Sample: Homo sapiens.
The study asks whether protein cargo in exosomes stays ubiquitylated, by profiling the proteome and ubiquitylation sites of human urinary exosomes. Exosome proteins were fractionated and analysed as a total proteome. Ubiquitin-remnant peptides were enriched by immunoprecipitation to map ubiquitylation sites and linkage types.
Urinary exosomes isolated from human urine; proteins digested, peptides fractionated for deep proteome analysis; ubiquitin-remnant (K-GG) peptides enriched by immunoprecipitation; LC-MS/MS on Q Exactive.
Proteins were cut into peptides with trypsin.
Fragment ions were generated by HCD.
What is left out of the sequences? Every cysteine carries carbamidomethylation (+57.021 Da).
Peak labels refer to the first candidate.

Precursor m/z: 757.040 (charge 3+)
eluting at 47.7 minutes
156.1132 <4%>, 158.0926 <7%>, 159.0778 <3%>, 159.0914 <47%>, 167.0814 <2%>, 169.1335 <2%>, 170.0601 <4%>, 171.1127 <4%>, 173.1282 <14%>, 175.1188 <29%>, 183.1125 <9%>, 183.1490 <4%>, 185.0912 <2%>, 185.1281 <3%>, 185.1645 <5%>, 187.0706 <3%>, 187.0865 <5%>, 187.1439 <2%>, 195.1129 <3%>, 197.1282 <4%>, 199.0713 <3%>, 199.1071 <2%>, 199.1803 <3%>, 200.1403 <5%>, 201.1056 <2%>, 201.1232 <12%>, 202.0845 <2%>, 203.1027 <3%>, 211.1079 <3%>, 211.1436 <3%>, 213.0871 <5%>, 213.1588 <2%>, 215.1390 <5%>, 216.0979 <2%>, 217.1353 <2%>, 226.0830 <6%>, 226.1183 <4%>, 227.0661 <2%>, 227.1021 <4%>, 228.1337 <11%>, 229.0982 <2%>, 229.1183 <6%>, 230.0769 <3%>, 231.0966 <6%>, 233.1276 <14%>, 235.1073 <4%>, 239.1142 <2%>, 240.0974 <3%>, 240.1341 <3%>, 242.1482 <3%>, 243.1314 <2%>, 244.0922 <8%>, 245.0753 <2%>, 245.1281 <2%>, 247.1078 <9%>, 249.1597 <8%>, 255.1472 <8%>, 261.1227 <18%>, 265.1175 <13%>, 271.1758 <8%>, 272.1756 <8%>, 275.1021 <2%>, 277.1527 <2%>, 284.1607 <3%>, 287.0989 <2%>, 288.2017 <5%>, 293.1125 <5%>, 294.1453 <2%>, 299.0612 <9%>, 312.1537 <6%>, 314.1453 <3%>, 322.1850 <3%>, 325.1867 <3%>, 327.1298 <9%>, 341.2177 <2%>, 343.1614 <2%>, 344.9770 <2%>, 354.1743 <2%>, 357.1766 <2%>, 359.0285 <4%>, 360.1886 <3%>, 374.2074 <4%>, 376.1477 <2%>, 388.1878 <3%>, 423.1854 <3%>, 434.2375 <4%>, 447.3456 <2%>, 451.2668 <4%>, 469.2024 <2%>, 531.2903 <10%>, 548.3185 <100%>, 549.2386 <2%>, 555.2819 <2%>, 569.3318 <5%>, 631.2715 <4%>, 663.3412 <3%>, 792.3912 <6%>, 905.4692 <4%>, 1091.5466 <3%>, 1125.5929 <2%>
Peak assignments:
- 175.1188: y1
- 288.2017: y2
- 451.2668: y3
- 548.3185: y4
- 663.3412: y5
- 792.3912: y6
- 905.4692: y7
- 1091.5466: y8
- 293.1125: b2
- 158.0926: y1-NH3
- 271.1758: y2-NH3
- 434.2375: y3-NH3
- 531.2903: y4-NH3
- 275.1021: b2-H2O
- 388.1878: b3-H2O
- 631.2715: b5-H2O
- 265.1175: a2
- 173.1282: int(TV-CO)
- 183.1125: int(TV-H2O)
- 185.0912: int(DP-CO)
- 200.1403: int(LN-CO)
- 201.1232: int(TV)
- 203.1027: int(ET-CO)
- 211.1079: int(EV-H2O)
- 213.0871: int(DP)
- 215.1390: int(IE-CO)
- 216.0979: int(NE-CO)
- 226.0830: int(NE-H2O)
- 227.0661: int(ED-H2O)
- 228.1337: int(LN)
- 229.1183: int(EV)
- 231.0966: int(ET)
- 233.1276: int(PY-CO)
- 243.1314: int(IE)
- 244.0922: int(NE)
- 245.0753: int(ED)
- 249.1597: int(YL-CO)
- 261.1227: int(PY)
- 277.1527: int(YL)
- 357.1766: int(LNE)
- 374.2074: int(PYI)
- 376.1477: int(DPY)
- 159.0914: immonium W
Putative peptide: EYLNETVTEVWIEDPYIR [firm, 99%]
Calculated mass: 2268.0950 Da; Matched intensity: 68%; Cleavages seen: 9 of 17; Organism: Homo sapiens; Order not fixed by the main ion series: E1-Y2, L3-V10